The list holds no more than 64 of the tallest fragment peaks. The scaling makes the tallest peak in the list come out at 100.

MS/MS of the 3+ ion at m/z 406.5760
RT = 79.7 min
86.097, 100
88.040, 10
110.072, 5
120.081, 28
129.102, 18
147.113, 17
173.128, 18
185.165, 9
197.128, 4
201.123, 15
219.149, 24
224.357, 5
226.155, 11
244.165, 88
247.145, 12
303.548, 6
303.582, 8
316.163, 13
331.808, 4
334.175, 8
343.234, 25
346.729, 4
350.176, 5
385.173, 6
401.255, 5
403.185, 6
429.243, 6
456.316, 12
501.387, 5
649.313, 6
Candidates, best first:
#1 FVSISDLLVPK: secure, 99%
Elemental formula: C58H96N12O16; Monoisotopic mass: 1216.7067 Da; Intensity explained: 86%; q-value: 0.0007; Protein: Rab GDP dissociation inhibitor beta (GDI2, P50397); Order taken from the database: F1-V2, I4-D6
What each peak is: y1 (147.113), y2 (244.165), y3 (343.234), y4 (456.316), b2 (247.145), b3 (334.175), b6 (649.313), y1-18 (129.102), y2-18 (226.155), b3-18 (316.163), b4-18 (429.243), a2 (219.149), internal SI-28 (173.128), internal VP (197.128), internal SI (201.123), immonium L/I (86.097), immonium D (88.040), immonium F (120.081)

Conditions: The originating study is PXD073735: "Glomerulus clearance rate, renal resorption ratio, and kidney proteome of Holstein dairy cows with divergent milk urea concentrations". The material is from Bos taurus. Sample details: strain: German Holstein; material: kidney cortex and medulla; medium: total mixed ration, 15% crude protein. Digestion: trypsin. The mass spectrometer was Q Exactive HF.